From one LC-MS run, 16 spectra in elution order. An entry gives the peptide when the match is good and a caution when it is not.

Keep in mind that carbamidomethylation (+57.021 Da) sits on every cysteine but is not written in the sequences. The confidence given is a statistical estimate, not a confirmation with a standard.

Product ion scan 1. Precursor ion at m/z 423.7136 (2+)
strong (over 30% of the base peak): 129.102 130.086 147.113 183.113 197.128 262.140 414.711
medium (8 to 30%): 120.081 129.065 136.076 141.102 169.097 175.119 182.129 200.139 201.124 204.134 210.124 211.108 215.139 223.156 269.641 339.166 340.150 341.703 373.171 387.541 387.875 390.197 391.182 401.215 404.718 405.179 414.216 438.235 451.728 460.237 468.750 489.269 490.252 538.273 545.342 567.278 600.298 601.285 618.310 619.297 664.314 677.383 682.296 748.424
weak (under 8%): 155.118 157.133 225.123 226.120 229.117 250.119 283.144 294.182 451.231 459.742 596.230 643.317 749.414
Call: QVEVQ[Deamidated]DK [95%]
Fragment matches: y1-H2O 129.102, y1-NH3 130.086, y1 147.113, a2 200.139, b2-H2O 210.124, b2-NH3 211.108, y2 262.140, b3-H2O 339.166, b3-NH3 340.150, y3-H2O 373.171, y3 391.182, precursor-H2O 2+ 414.711, b4-H2O 438.235, y4 490.252, b5-H2O 567.278, y5-H2O 601.285, y5 619.297

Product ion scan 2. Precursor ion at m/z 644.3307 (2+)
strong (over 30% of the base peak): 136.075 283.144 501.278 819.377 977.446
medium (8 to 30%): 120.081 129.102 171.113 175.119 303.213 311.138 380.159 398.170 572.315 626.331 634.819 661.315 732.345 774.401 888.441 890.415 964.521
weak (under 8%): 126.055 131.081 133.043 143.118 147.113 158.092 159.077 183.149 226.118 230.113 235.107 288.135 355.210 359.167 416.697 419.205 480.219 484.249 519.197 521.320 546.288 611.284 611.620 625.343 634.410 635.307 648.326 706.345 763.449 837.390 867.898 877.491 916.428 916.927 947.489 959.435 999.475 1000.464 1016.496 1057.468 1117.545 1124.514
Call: TGYSNELAFRK via the M+2 peak [90%]
Fragment matches: imm(F) 120.081, y1-H2O 129.102, a2 131.081, imm(Y) 136.075, y1 147.113, b2 159.077, y2 303.213, y4 521.320, y5 634.410, precursor-NH3 2+ 634.819, y6 763.449, y7 877.491, y8-NH3 947.489, y8 964.521

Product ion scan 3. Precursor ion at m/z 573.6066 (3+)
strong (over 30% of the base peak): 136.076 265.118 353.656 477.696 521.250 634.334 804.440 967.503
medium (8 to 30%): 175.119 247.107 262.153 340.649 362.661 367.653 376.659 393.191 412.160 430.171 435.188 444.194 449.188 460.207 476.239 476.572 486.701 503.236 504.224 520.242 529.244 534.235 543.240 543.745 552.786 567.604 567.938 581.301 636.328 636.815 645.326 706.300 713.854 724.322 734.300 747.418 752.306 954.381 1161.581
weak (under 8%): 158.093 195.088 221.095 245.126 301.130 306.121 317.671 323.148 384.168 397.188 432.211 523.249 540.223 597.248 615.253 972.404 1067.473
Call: unassigned

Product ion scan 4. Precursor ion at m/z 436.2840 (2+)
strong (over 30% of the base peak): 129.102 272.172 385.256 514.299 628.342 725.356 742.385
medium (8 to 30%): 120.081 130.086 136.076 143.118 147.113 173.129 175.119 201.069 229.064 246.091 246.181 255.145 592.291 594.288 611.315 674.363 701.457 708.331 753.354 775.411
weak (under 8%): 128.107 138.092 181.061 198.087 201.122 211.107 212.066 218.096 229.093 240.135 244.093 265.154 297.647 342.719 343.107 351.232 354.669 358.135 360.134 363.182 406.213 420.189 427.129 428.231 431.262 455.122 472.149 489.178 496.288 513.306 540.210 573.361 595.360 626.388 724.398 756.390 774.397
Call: GLKDVLVK [70%]
Fragment matches: y1-H2O 129.102, y1-NH3 130.086, a2 143.118, y1 147.113, y2 246.181, y6-NH3 2+ 342.719, y6 2+ 351.232, b5 513.306, y5 573.361, b6 626.388, y6 701.457

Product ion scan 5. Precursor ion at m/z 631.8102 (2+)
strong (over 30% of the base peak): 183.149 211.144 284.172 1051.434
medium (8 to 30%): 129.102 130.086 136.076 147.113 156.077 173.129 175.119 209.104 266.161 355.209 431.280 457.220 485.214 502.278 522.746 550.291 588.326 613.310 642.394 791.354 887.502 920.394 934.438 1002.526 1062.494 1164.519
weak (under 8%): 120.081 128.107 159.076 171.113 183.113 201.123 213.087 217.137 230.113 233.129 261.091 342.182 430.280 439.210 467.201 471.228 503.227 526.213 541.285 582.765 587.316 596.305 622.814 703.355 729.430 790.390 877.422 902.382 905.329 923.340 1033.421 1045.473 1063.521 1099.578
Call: VTQGSSN[Deamidated]NWLR [98%]
Fragment matches: a2 173.129, y1 175.119, b2-H2O 183.113, b2 201.123, y7 2+ 439.210, y9-H2O 2+ 522.746, y4 588.326, precursor-H2O 2+ 622.814, y5 703.355, y6 790.390, y7 877.422, y8 934.438, y9-NH3 1045.473, y9 1062.494

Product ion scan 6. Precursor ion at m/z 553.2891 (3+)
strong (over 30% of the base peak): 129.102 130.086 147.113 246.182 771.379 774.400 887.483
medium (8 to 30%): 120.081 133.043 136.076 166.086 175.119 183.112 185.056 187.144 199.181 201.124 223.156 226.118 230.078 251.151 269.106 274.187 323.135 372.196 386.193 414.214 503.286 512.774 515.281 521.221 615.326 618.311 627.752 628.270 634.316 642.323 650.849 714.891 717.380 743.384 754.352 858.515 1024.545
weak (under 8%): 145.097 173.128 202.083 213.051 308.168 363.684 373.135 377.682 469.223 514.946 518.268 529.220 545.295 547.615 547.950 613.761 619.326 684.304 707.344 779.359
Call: NN[Deamidated]KYIHIGVDGAEVK [60%]; N[Deamidated]NKYIHIGVDGAEVK [40%]
The site of the modification is ambiguous.
Fragment matches (top candidate): y1-H2O 129.102, y1-NH3 130.086, imm(Y) 136.076, y1 147.113, a2 202.083, b2-NH3 213.051, int IH-CO 223.156, b2 230.078, y2 246.182, int IH 251.151, int DGAE 373.135, b6-NH3 2+ 377.682, b6 2+ 386.193, int YIH 414.214, y5 503.286, y10 2+ 512.774, precursor-NH3 3+ 547.615, precursor-NH3 3+ iso1 547.950, y6 618.311, b5 634.316, b12 2+ 642.323, y12 2+ 650.849, y13 2+ 714.891, y7 717.380, a6 743.384, b6-NH3 754.352, b6 771.379, y8 774.400, y9 887.483, y10 1024.545

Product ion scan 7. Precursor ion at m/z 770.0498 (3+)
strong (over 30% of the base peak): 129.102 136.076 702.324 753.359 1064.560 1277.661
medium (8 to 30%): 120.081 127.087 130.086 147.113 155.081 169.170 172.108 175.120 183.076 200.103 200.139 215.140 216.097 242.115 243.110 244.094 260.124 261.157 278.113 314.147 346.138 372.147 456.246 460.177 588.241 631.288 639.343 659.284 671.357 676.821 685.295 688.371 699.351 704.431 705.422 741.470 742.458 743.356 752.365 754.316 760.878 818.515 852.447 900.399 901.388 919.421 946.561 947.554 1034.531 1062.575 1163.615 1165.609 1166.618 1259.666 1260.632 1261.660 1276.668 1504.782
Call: no peptide assigned

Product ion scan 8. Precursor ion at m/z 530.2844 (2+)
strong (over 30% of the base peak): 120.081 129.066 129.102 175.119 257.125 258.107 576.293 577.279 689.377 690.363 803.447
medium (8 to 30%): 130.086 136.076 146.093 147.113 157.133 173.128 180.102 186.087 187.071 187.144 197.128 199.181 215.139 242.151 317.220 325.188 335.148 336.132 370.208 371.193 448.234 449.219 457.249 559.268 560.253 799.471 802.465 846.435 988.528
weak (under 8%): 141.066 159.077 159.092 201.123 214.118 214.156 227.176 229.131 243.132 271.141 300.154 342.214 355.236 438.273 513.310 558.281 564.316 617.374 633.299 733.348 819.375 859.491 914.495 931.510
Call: AGQ[Deamidated]LLQLCR [65%]; AGQLLQ[Deamidated]LCR [30%]
The site of the modification is ambiguous.
Fragment matches (top candidate): b2 129.066, y1 175.119, b3 258.107, int GQ[Deamidated]L 300.154, y2 335.148, int LLQ 355.236, b4 371.193, y3 448.234, y4-H2O 558.281, y4-NH3 559.268, y4 576.293, y5 689.377, y6 802.465, y7 931.510, y8 988.528

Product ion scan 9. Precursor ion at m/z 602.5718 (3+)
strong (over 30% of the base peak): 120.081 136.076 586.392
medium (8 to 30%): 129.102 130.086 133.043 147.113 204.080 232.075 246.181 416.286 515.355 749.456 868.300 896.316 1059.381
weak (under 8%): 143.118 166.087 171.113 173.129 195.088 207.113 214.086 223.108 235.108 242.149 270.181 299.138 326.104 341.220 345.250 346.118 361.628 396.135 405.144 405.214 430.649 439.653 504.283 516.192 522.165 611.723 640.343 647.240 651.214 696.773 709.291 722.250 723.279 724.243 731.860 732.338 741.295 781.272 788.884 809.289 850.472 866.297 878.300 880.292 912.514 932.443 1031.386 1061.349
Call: no peptide assigned

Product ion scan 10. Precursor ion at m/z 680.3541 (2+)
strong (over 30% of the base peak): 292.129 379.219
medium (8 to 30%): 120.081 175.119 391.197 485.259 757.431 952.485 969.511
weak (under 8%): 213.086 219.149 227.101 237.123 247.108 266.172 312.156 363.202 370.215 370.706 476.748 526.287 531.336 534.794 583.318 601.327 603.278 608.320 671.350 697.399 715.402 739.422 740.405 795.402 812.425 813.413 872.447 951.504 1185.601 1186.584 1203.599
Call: SGFVPDPESLRR [99%]
Fragment matches: imm(F) 120.081, y1 175.119, int PD 213.086, int PE 227.101, b3 292.129, int VPD 312.156, a4 363.202, y6-H2O 2+ 370.215, y6-NH3 2+ 370.706, y6 2+ 379.219, b4 391.197, y8-NH3 2+ 476.748, y8 2+ 485.259, y4 531.336, y9 2+ 534.794, int PESLR 583.318, b6 603.278, precursor-H2O 2+ 671.350, y6-H2O 739.422, y6-NH3 740.405, y6 757.431, y8-H2O 951.504, y8-NH3 952.485, y8 969.511

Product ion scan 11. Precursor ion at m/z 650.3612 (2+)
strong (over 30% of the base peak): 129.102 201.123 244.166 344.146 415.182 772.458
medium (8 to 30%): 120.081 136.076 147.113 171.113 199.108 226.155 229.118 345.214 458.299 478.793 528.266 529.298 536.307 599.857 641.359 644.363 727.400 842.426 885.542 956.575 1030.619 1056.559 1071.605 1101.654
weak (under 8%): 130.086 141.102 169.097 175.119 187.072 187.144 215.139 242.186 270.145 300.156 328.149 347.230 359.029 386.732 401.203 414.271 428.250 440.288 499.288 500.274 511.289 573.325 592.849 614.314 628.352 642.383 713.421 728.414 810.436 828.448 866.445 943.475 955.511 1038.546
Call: DIDALKADITPK [99%]
Fragment matches: y1-H2O 129.102, y1-NH3 130.086, y1 147.113, int TP-CO 171.113, int DA 187.072, int IT-CO 187.144, int TP 199.108, a2 201.123, int IT 215.139, y2-H2O 226.155, b2 229.118, int LK 242.186, y2 244.166, int IDA 300.156, b3 344.146, y3 345.214, y7 2+ 386.732, int ADIT 401.203, b4 415.182, int DALK 428.250, y4-H2O 440.288, y4 458.299, y9 2+ 478.793, a5 500.274, b5 528.266, y10 2+ 536.307, y5 573.325, y11 2+ 592.849, precursor-H2O 2+ 641.359, y6 644.363, b7 727.400, y7 772.458, b8 842.426, y8 885.542, b9 955.511, y9 956.575, b10-H2O 1038.546, b10 1056.559, y10 1071.605

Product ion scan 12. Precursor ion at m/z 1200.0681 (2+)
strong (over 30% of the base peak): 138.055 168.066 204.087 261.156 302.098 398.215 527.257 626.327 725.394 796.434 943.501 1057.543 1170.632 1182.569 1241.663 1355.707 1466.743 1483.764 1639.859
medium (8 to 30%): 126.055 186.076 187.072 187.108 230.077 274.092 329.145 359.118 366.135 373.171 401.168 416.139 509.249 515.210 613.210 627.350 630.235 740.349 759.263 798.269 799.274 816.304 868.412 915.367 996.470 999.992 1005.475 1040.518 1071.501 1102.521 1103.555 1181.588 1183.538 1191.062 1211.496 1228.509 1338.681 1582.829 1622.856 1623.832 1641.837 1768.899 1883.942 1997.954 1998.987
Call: DADVNDEGVQNALNFAVVEHNK via the M+1 peak [99%]
Fragment matches: b2 187.072, int ND 230.077, y2 261.156, b3 302.098, int DVN 329.145, int NDE 359.118, a4 373.171, y3 398.215, b4 401.168, int NDEG 416.139, y4-H2O 509.249, b5 515.210, y4 527.257, b6-NH3 613.210, y5 626.327, b6 630.235, y6 725.394, y7 796.434, b8-NH3 799.274, b8 816.304, b9 915.367, y8 943.501, y9-NH3 1040.518, y9 1057.543, y10 1170.632, precursor-NH3 2+ 1191.062, b12 1228.509, y11 1241.663, y12-NH3 1338.681, y12 1355.707, y13-NH3 1466.743, y13 1483.764, y14 1582.829, y15 1639.859, y16 1768.899, y17 1883.942, y18 1997.954

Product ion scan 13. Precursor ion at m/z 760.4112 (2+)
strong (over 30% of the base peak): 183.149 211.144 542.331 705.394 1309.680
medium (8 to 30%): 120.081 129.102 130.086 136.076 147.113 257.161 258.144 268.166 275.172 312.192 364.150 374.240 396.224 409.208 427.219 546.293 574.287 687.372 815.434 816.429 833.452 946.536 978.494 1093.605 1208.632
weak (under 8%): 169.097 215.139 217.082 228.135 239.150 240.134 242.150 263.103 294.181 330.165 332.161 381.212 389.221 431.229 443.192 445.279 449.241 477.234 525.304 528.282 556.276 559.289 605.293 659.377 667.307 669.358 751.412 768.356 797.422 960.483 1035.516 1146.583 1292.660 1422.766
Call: PLTDFIQYPAVQK [99%]
Fragment matches: imm(F) 120.081, y1-H2O 129.102, y1-NH3 130.086, imm(Y) 136.076, y1 147.113, int PA 169.097, a2 183.149, b2 211.144, int LT 215.139, int TD 217.082, int VQ 228.135, int IQ 242.150, y2-H2O 257.161, y2-NH3 258.144, int DF 263.103, int PAV 268.166, y2 275.172, b3-H2O 294.181, b3 312.192, int LTD 330.165, int YPA 332.161, int TDF 364.150, y3 374.240, int FIQ 389.221, int PAVQ 396.224, b4-H2O 409.208, b4 427.219, int YPAV 431.229, y4 445.279, int LTDF 477.234, y5-NH3 525.304, y5 542.331, a5 546.293, b5-H2O 556.276, b5 574.287, a6 659.377, b6-H2O 669.358, b6 687.372, y6 705.394, precursor-H2O 2+ 751.412, b7-H2O 797.422, b7 815.434, y7-NH3 816.429, y7 833.452, y8 946.536, b8-H2O 960.483, b8 978.494, y9 1093.605, b10 1146.583, y10 1208.632, y11-NH3 1292.660, y11 1309.680, y12 1422.766

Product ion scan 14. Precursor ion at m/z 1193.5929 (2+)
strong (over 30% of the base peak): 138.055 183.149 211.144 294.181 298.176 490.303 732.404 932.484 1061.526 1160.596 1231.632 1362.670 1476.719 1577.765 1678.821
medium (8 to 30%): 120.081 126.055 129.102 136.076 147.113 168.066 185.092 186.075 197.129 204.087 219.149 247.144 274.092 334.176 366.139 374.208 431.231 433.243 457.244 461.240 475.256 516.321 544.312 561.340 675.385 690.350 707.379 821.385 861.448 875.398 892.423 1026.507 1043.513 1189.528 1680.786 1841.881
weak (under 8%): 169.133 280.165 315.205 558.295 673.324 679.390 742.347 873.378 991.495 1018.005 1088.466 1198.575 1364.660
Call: FVSPLYTTNMAVEAEGNAPVFK via the M+1 peak [99%]
Fragment matches: imm(F) 120.081, y1-H2O 129.102, imm(Y) 136.076, y1 147.113, int PV-CO 169.133, int PL-CO 183.149, int SP 185.092, int PV 197.129, int PL 211.144, a2 219.149, b2 247.144, int SPL-H2O 280.165, y2 294.181, int SPL 298.176, b3 334.176, int PLY 374.208, b4 431.231, int SPLY 461.240, int PLYT 475.256, y4 490.303, a5 516.321, b5 544.312, y5 561.340, y13-NH3 2+ 673.324, y6 675.385, int PLYTTN 690.350, b6 707.379, y7 732.404, y8 861.448, y9 932.484, y19-NH3 2+ 1018.005, y19 2+ 1026.507, y10-H2O 1043.513, y10 1061.526, y11 1160.596, y12 1231.632, y13 1362.670, y14 1476.719, y15 1577.765, y16 1678.821, y17 1841.881

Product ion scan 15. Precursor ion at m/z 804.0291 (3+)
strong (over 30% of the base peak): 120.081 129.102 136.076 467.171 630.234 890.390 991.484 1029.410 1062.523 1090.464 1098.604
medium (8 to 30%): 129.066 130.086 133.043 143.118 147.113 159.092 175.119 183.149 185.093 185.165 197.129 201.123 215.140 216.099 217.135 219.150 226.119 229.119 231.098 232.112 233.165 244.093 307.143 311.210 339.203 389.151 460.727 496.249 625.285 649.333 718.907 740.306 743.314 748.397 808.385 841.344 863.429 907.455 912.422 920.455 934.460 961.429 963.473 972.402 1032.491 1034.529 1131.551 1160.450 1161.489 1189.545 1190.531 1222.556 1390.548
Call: SSYKLNN[Deamidated]VLTEMGMTDMFGDR [50%]; SSYKLN[Deamidated]NVLTEMGMTDMFGDR [45%]
The site of the modification is ambiguous.
Fragment matches (top candidate): imm(F) 120.081, imm(Y) 136.076, y1 175.119, y5 625.285, y6 740.306, y13-H2O 2+ 743.314, b7 808.385, y7 841.344, b8 907.455, y8 972.402, y9 1029.410, y10 1160.450, y12 1390.548

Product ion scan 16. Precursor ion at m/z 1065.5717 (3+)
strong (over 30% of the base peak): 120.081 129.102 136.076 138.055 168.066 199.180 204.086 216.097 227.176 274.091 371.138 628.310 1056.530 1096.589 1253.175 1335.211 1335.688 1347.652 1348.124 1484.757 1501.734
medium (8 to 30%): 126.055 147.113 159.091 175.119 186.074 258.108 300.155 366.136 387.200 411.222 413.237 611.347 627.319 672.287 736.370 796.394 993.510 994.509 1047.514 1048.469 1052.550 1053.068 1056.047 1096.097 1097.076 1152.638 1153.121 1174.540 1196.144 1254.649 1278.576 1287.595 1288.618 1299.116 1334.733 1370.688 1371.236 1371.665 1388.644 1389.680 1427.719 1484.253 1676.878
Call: LIIDAYNSLSSEVILENGRLPEGVSITYK via the M+1 peak [90%]
Fragment matches: y1-H2O 129.102, imm(Y) 136.076, y1 147.113, a2 199.180, b2 227.176, int IDA 300.155, y3 411.222, int IIDA 413.237, y5 611.347, y9 993.510, y9 iso1 994.509, y19 2+ 1052.550, y20 2+ 1096.097, y20 2+ iso1 1096.589, y21 2+ 1152.638, y22 2+ 1196.144, y23 2+ 1253.175, b12-H2O 1288.618, b25 2+ 1335.688, y26 2+ 1427.719, y27 2+ 1484.253, y27 2+ iso1 1484.757

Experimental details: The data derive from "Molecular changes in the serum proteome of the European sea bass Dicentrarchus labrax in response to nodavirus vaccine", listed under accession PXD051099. The sample derives from Dicentrarchus labrax. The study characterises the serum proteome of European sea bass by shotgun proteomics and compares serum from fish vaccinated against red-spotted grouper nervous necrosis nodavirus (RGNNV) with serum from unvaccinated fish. Recorded for this sample: material: blood serum. Enzyme: trypsin. Acquisition was done on Orbitrap Exploris 480.